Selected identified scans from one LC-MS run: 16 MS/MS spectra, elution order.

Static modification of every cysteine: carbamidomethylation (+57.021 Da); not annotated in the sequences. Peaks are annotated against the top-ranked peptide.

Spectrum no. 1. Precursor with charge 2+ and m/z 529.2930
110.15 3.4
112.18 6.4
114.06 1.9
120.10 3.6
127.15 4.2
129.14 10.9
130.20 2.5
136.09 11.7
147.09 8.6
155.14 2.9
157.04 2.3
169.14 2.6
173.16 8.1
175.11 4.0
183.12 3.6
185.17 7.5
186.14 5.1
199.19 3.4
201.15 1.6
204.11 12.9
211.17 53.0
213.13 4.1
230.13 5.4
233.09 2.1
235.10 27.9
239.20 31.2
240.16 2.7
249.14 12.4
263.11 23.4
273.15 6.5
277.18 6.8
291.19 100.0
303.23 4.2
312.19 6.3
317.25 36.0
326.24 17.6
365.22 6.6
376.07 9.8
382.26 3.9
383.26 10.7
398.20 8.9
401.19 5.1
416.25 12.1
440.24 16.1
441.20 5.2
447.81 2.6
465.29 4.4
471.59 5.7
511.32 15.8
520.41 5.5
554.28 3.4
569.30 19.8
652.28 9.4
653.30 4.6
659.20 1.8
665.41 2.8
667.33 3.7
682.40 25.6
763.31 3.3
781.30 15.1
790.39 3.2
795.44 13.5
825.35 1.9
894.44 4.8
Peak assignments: y1 +K at 147.09, y2 +R at 303.23, y3 +H at 440.24, y4 +E at 569.30, y5 +L at 682.40, y6 +L at 795.44, y6^2+ at 398.20, b2 +DF at 263.11, b3 +L at 376.07, y1-H2O at 129.14, y5-NH3 at 665.41, b7-NH3 at 894.44, a2 at 235.10, precursor-H2O^2+ at 520.41, immonium H at 110.15, immonium F at 120.10, y3 M+1 at 441.20
Proposed sequence: DFLLEHRK
Probability: 99%
Alternatives: n/a

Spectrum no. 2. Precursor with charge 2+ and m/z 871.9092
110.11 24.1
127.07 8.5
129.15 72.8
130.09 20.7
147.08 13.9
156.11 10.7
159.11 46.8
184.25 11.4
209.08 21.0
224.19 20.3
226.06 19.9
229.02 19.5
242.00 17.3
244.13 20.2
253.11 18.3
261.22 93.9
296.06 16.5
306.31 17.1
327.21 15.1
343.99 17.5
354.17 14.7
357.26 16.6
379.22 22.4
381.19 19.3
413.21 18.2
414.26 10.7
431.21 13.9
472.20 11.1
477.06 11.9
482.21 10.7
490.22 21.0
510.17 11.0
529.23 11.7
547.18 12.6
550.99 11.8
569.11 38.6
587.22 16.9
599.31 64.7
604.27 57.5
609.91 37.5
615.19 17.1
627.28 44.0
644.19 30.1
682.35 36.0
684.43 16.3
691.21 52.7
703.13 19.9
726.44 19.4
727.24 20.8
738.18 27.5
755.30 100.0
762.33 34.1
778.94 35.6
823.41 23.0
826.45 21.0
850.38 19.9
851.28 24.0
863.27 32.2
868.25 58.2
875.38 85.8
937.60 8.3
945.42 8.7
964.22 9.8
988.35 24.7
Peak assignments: y1 +K at 147.08, y2 +N at 261.22, y5 +GND at 547.18, y6 +G at 604.27, y7 +S at 691.21, y8 +A at 762.33, y9 +L at 875.38, y10 +L at 988.35, y15^2+ at 778.94, b5 at 627.28, b6 +Q at 755.30, b7 +L at 868.25, y1-H2O at 129.15, y2-NH3 at 244.13, y5-H2O at 529.23, y6-NH3 at 587.22, b6-NH3 at 738.18, b7-H2O at 850.38, b7-NH3 at 851.28, a6 at 727.24, b4-H2O or y4-H2O at 472.20, y4 or b4 at 490.22, precursor-H2O^2+ at 863.27, immonium H at 110.11
Proposed sequence: WSTDHQLLASGGNDNK
Probability: 99%
Alternatives: n/a

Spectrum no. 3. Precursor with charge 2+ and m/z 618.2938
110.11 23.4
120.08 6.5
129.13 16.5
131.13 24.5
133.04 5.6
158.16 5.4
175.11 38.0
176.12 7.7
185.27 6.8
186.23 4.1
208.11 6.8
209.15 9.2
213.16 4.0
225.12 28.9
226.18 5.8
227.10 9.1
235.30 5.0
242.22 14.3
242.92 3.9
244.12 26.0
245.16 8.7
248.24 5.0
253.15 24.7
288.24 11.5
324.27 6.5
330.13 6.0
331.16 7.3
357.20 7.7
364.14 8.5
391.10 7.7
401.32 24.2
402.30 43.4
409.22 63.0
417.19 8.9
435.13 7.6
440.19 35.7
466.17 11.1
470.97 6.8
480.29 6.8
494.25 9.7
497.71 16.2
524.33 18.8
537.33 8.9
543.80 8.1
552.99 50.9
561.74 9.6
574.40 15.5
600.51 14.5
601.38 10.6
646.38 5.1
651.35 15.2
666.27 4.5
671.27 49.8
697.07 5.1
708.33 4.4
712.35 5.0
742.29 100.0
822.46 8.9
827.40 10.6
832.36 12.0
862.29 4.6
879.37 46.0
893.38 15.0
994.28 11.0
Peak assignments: y1 +R at 175.11, y3 +FS at 409.22, y4 +D at 524.33, y5 +F at 671.27, y6 +A at 742.29, y7 +H at 879.37, y7^2+ at 440.19, y8 +D at 994.28, y8^2+ at 497.71, y9^2+ +Q at 561.74, b2 +LQ at 242.22, b3 +D at 357.20, b4 +H at 494.25, b6 +AF at 712.35, b7 +D at 827.40, y1-NH3 at 158.16, y2-H2O at 244.12, y7-NH3 at 862.29, b2-NH3 at 225.12, a4 at 466.17, immonium H at 110.11, immonium F at 120.08
Proposed sequence: LQDHAFDFSR
Probability: 99%
Alternatives: n/a

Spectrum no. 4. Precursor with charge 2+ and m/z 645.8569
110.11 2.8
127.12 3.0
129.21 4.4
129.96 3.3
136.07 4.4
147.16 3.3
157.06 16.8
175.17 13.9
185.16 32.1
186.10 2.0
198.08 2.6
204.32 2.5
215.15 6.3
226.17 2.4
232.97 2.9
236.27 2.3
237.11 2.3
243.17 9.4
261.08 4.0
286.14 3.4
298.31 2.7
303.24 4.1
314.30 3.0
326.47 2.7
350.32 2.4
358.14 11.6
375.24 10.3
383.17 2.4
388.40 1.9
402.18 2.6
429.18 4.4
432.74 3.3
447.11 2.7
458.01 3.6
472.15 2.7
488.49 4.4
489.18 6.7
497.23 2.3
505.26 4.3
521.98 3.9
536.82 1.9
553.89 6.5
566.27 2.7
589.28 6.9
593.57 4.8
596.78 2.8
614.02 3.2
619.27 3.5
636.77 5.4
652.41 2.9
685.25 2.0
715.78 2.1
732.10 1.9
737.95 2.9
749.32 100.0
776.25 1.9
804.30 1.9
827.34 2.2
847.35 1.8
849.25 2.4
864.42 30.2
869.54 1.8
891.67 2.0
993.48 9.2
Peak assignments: y1 +R at 175.17, y2 +K at 303.24, y3 +V at 402.18, y5 +YS at 652.41, y6 +P at 749.32, y6^2+ at 375.24, y7 +D at 864.42, y7^2+ at 432.74, y8 +E at 993.48, y8^2+ at 497.23, y10^2+ +AI at 589.28, b2 +IA at 185.16, b3 +I at 298.31, y2-NH3 at 286.14, y1-H2O or a2 at 157.06, immonium Y at 136.07
Proposed sequence: IAIEDPYSVKR
Probability: 99%
Alternatives: n/a

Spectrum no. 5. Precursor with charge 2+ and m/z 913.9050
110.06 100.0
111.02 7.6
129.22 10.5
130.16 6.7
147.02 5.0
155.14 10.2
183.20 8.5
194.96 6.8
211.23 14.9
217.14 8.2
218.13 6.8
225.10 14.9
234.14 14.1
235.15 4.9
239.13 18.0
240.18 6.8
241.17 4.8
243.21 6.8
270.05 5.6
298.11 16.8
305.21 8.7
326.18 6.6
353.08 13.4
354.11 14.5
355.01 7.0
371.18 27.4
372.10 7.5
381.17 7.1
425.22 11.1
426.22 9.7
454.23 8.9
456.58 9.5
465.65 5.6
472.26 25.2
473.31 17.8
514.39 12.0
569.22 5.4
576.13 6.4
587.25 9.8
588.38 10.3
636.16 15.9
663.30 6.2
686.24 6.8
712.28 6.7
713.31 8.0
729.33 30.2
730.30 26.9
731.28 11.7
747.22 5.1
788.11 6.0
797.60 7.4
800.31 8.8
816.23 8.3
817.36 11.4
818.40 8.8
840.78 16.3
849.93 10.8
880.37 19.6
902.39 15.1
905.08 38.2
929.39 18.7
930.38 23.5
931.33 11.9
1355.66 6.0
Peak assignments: y1 +K at 147.02, y3 +SA at 305.21, y6 +SED at 636.16, y8 +PF at 880.37, b2 +HC at 298.11, b6 at 747.22, b15^2+ at 840.78, y1-H2O at 129.22, b6-H2O at 729.33, b8-H2O at 929.39, b8-NH3 at 930.38, a2 at 270.05, precursor-H2O^2+ at 905.08, b8-NH3 M+1 at 931.33
Proposed sequence: HCGYTQLSPFSEDSAK
Probability: 99%
Alternatives: n/a

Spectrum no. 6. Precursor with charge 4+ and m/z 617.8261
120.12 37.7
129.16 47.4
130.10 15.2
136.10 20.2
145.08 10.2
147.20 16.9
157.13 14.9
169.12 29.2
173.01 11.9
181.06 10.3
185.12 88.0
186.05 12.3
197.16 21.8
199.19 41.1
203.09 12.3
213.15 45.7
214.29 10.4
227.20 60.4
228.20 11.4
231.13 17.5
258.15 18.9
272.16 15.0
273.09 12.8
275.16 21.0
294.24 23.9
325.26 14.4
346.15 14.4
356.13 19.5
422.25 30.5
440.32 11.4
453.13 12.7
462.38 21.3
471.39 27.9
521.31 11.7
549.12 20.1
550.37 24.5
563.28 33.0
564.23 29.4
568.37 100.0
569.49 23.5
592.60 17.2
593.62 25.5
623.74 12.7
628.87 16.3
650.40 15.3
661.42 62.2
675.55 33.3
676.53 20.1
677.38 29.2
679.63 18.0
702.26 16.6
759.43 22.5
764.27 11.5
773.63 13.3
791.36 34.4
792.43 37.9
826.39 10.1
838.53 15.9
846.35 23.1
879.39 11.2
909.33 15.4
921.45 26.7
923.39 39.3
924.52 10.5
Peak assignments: y1 +K at 147.20, y2 +K at 275.16, y4 +PV at 471.39, y5 +P at 568.37, y7 +EE at 826.39, y8 +P at 923.39, y8^2+ at 462.38, b2 +DG at 173.01, b5 +GYR at 549.12, b8 +PAE at 846.35, b12^2+ at 675.55, b14^2+ +PV at 773.63, y1-H2O at 129.16, y2-NH3 at 258.15, y5-H2O at 550.37, a2 at 145.08, immonium F at 120.12, immonium Y at 136.10, y5 M+1 at 569.49, y8 M+1 at 924.52
Proposed sequence: DGGYRPAEDKIFPVPEEPPVKK
Probability: 90%
Alternatives: n/a

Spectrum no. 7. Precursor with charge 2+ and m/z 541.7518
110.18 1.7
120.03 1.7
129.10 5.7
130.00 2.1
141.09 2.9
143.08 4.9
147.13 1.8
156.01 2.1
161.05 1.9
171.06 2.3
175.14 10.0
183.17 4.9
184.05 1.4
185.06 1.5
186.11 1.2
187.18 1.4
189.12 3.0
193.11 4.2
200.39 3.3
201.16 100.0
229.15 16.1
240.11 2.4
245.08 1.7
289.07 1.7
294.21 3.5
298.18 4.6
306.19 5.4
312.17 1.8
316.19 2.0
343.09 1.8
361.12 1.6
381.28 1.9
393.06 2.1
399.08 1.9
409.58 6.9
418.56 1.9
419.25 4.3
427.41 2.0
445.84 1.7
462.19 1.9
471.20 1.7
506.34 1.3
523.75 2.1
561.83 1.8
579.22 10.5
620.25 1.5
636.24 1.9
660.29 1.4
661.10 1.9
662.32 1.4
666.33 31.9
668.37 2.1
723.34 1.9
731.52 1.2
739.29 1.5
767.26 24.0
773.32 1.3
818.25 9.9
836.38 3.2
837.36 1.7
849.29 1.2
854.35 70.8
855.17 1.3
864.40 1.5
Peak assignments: y1 +R at 175.14, y2 +M at 306.19, y3 +L at 419.25, y4 +C at 579.22, y5 +S at 666.33, y6 +T at 767.26, y7 +S at 854.35, b2 +DL at 229.15, b3 +S at 316.19, y7-H2O at 836.38, b3-H2O at 298.18, a2 at 201.16, y7 M+1 at 855.17
Proposed sequence: DLSTSCLMR
Probability: 99%
Alternatives: n/a

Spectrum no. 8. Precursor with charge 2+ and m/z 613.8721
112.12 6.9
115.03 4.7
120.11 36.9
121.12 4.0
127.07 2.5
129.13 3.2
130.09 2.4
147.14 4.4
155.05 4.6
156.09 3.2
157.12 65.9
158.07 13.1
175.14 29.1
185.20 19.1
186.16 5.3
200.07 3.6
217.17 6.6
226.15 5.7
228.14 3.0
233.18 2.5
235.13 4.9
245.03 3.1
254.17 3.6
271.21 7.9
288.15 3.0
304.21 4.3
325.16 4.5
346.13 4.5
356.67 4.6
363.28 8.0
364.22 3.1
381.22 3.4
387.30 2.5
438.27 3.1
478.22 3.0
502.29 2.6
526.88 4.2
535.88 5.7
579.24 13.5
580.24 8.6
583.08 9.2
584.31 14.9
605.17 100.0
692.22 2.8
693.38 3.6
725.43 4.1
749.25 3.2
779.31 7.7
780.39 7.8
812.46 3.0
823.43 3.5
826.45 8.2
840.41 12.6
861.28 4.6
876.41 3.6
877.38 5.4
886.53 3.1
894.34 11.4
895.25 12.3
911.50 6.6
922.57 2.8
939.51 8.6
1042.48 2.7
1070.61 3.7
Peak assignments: y1 +R at 175.14, y2 +L at 288.15, y3 +V at 387.30, y6 +IPQ at 725.43, y7 +T at 826.45, y9 +PF at 1070.61, b2 +RP at 254.17, b4 +FT at 502.29, b7 +IPQ at 840.41, b8 +V at 939.51, y1-H2O at 157.12, y2-NH3 at 271.21, b7-NH3 at 823.43, b8-NH3 at 922.57, a1 at 129.13, a2 at 226.15, a7 at 812.46, precursor-H2O^2+ at 605.17, immonium F at 120.11
Proposed sequence: RPFTIPQVLR
Probability: 99%
Alternatives: n/a

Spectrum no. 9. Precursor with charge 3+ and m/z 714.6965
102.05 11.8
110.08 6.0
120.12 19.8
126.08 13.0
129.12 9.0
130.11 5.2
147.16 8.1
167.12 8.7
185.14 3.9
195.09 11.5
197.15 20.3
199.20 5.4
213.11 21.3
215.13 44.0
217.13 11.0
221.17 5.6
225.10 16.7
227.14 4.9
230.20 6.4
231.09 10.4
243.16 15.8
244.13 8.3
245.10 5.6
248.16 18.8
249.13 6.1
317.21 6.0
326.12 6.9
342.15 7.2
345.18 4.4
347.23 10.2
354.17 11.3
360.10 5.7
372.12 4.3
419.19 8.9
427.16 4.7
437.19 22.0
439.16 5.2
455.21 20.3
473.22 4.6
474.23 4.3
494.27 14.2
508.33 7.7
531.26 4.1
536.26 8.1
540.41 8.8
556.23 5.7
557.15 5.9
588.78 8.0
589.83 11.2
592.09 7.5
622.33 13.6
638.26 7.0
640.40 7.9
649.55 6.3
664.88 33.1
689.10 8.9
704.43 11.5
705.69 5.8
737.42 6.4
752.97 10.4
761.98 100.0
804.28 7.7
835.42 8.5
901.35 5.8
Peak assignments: y1 +K at 147.16, y2 +T at 248.16, y3 +V at 347.23, y4 +F at 494.27, y5 +K at 622.33, y6 +D at 737.42, y11^2+ at 664.88, y13^2+ +PP at 761.98, y14^2+ +F at 835.42, b2 +EL at 243.16, b3 +E at 372.12, b4 +T at 473.22, y1-H2O at 129.12, y2-H2O at 230.20, y2-NH3 at 231.09, y12-H2O^2+ at 704.43, b2-H2O at 225.10, b3-H2O at 354.17, b4-H2O at 455.21, a1 at 102.05, a2 at 215.13, immonium H at 110.08, immonium F at 120.12
Proposed sequence: ELETFPPPEDLHDKFVTK
Probability: 99%
Alternatives: n/a

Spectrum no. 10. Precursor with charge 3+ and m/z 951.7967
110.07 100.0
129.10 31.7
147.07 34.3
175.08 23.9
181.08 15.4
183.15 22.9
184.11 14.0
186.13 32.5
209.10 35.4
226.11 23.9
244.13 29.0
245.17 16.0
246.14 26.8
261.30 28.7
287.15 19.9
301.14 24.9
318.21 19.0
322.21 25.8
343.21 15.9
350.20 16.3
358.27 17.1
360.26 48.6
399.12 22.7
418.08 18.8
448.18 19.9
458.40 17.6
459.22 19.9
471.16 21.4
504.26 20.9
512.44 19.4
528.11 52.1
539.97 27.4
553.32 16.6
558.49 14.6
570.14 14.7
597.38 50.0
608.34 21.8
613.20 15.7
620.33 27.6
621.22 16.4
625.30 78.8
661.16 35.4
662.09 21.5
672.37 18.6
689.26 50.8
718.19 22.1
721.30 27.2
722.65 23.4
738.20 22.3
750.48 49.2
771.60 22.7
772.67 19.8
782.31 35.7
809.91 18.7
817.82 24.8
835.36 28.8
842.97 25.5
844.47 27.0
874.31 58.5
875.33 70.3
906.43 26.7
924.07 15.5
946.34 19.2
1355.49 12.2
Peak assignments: y1 +K at 147.07, y2 +V at 246.14, y3 +N at 360.26, y5 +ME at 620.33, y6 +T at 721.30, y7 +N at 835.36, y8 +A at 906.43, y9^2+ +T at 504.26, y20^3+ at 722.65, b2 +KD at 244.13, b3 +G at 301.14, b6 +QM(+15.99)L at 689.26, b14^2+ at 782.31, b15^2+ +A at 817.82, b16^2+ +L at 874.31, b17^2+ +V at 924.07, y1-H2O at 129.10, y3-NH3 at 343.21, b2-H2O at 226.11, b6-NH3 at 672.37, immonium H at 110.07
Proposed sequence: KDGQM(+15.99)LPGEDEPLHALVTANTMENVK
Probability: 99%
Alternatives: n/a

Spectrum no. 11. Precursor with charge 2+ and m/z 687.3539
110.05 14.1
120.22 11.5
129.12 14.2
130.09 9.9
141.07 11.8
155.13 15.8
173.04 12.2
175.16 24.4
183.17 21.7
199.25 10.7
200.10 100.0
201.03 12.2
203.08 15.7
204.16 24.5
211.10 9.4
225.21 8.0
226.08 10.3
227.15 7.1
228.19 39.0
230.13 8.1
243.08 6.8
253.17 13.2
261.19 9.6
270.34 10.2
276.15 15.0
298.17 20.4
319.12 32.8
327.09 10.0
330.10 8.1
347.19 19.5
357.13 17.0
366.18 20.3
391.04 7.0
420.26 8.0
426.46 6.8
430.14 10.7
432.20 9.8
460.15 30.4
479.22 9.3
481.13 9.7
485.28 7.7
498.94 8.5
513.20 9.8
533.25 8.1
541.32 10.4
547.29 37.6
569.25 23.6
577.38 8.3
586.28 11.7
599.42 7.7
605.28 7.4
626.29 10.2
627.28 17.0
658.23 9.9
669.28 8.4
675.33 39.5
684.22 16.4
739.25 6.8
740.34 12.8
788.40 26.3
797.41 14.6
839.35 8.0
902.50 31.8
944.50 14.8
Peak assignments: y1 +R at 175.16, y2 +T at 276.15, y3 +A at 347.19, y4 +L at 460.15, y5 +S at 547.29, y6 +Q at 675.33, y7 +L at 788.40, y8 +N at 902.50, b2 +NL at 228.19, b3 +E at 357.13, b5 +DN at 586.28, b2-NH3 at 211.10, b5-NH3 at 569.25, a2 at 200.10
Proposed sequence: NLEDNLQSLATR
Probability: 99%
Alternatives: n/a

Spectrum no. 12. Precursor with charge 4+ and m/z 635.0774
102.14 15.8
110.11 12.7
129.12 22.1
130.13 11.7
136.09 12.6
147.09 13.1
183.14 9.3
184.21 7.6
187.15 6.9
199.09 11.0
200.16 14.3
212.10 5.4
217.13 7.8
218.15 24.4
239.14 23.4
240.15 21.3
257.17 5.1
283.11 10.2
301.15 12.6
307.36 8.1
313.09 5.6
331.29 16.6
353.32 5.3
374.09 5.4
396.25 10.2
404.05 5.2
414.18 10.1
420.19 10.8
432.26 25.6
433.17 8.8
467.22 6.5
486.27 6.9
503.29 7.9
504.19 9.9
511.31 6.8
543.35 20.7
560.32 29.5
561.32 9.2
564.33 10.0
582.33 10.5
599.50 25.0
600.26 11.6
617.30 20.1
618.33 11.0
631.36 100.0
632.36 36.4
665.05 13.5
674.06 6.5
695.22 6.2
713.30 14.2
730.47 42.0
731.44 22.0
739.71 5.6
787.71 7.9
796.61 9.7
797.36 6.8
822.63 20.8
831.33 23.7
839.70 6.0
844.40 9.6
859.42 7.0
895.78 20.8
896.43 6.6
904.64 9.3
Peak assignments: y1 +K at 147.09, y2 +A at 218.15, y3 +L at 331.29, y4 +T at 432.26, y5 +Q at 560.32, y6 +A at 631.36, y7 +V at 730.47, y8 +E at 859.42, b2 +QK at 257.17, b3 +Y at 420.19, b7 at 844.40, b11^2+ at 674.06, b14^2+ +MGG at 796.61, b16^2+ +SE at 904.64, y2-H2O at 200.16, y5-NH3 at 543.35, b2-H2O at 239.14, b4-H2O at 503.29, b5-NH3 at 617.30, b11-H2O^2+ at 665.05, y1-H2O or b2^2+ at 129.12, b8^2+ or b4-NH3 at 504.19, immonium H at 110.11, immonium Y at 136.09, y4 M+1 at 433.17, y5 M+1 at 561.32, y6 M+1 at 632.36
Proposed sequence: QKYTLPLYHAMMGGSEVAQTLAK
Probability: 99%
Alternatives: n/a

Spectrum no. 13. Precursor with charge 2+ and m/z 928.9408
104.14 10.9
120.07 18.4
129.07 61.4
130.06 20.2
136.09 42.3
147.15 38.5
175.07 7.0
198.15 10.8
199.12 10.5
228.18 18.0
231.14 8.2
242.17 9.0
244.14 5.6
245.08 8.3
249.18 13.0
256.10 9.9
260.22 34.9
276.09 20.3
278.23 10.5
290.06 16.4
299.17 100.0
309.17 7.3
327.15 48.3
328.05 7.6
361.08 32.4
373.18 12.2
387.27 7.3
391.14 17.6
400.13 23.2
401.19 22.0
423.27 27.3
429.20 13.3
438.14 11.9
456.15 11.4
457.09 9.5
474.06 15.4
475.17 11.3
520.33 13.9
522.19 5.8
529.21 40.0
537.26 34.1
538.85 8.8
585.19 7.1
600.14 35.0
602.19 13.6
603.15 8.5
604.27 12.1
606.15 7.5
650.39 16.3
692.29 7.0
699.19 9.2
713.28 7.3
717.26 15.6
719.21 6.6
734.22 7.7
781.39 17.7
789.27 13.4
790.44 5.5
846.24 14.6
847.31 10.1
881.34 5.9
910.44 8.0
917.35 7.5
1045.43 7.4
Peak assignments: y1 +R at 175.07, y3 +VL at 387.27, y7 at 789.27, y8 +Q at 917.35, y10 +GA at 1045.43, b3 +(-17.03)-QQC at 400.13, b4 +E at 529.21, b5 +A at 600.14, b6 +I at 713.28, y7 M+1 at 790.44
Proposed sequence: (-17.03)-QQCEAIVGAQCGNAVLR
Probability: 90%
Alternatives: n/a

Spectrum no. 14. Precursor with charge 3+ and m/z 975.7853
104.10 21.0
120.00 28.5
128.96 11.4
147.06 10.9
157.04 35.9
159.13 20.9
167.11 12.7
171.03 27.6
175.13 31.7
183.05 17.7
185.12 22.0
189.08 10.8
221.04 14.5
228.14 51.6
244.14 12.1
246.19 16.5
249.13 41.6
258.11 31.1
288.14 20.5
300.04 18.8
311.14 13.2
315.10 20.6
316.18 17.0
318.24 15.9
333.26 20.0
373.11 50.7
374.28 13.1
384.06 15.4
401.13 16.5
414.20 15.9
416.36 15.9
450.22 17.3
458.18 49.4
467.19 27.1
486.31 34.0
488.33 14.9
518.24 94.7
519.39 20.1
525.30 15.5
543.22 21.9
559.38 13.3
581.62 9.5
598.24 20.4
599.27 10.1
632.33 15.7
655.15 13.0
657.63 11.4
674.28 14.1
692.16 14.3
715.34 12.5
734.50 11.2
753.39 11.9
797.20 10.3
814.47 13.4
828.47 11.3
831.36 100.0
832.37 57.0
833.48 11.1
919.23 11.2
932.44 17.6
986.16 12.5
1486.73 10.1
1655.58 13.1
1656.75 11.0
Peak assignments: y4 at 518.24, y6 +TD at 734.50, y7 +P at 831.36, y7^2+ at 416.36, y8 +T at 932.44, y18^2+ at 986.16, y21^3+ +TSV at 753.39, b3 +SSA at 246.19, b4 +S at 333.26, y7-NH3 at 814.47, b3-H2O at 228.14, b4-H2O at 315.10, a2 at 147.06, y1-H2O or b2-H2O at 157.04, y1 or b2 at 175.13, y15^2+ or a9 at 828.47, immonium M at 104.10, immonium F at 120.00, y4 M+1 at 519.39, y7 M+1 at 832.37
Proposed sequence: SSASSTFTSVPSMGIGMMFSTPTDNTKR
Probability: 90%
Alternatives: n/a

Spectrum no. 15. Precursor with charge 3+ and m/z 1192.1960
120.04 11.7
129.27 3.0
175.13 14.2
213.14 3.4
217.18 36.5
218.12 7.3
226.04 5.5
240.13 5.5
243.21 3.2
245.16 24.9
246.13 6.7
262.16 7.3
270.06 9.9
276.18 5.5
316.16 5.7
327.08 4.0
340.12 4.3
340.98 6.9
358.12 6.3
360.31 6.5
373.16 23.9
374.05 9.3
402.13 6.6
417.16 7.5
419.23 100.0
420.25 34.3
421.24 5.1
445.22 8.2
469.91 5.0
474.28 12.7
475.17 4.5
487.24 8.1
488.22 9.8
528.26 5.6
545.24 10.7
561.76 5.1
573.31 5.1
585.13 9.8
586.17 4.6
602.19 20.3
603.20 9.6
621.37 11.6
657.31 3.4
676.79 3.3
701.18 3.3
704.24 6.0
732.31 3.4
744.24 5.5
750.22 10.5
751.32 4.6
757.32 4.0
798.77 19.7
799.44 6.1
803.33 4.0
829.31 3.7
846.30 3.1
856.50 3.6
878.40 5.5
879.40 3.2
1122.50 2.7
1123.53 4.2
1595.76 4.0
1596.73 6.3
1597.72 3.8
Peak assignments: y1 +R at 175.13, y3 +PF at 419.23, y5 +SD at 621.37, y6 +E at 750.22, y7 +K at 878.40, y9 +PF at 1122.50, y9^2+ at 561.76, y14 at 1595.76, y14^2+ at 798.77, b3 +GDP at 270.06, b4 +F at 417.16, b5 +Q at 545.24, y3-NH3 at 402.13, y6-H2O at 732.31, b5-NH3 at 528.26, b7-NH3 at 757.32, immonium F at 120.04, y3 M+1 at 420.25, y6 M+1 at 751.32, y7 M+1 at 879.40
Proposed sequence: GDPFQNDPFAEQQTTSTDPFGGDPFKESDPFR
Probability: 90%
Alternatives: n/a

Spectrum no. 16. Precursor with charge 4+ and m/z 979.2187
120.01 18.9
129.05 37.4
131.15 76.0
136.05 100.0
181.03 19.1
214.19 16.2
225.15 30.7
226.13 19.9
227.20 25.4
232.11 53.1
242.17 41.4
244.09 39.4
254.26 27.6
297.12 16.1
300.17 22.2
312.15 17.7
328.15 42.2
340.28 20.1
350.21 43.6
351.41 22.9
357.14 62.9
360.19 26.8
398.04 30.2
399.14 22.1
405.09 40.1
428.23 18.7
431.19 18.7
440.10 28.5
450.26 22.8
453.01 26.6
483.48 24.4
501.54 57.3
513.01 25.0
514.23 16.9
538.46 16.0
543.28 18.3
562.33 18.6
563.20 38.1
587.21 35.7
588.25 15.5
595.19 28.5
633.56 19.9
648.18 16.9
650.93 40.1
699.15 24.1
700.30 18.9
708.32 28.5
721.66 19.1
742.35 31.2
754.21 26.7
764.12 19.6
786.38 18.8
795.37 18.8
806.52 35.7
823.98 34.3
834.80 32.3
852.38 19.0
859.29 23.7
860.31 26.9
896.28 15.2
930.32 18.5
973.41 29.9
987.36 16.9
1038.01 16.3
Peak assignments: y2 +GR at 232.11, y3 +Q at 360.19, y4 +A at 431.19, y5 +M at 562.33, y6 +H at 699.15, y6^2+ at 350.21, y7 +C at 859.29, y8 +A at 930.32, y14^2+ at 764.12, b2 +LQ at 242.17, b3 +D at 357.14, b4 +A at 428.23, b6 +YY at 754.21, b2-NH3 at 225.15, a2 or y2-H2O at 214.19, y12^2+ or y18^3+ at 650.93, immonium F at 120.01, immonium Y at 136.05
Proposed sequence: LQDAYYIFQEMADKCSPTLLLLNGQAACHMAQGR
Probability: 90%
Alternatives: n/a

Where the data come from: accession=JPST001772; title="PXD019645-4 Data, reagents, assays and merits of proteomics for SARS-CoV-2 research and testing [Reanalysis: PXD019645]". The digest was prepared with trypsin. Measured on Orbitrap Fusion Lumos. Fragment m/z values are accurate only to about 0.5.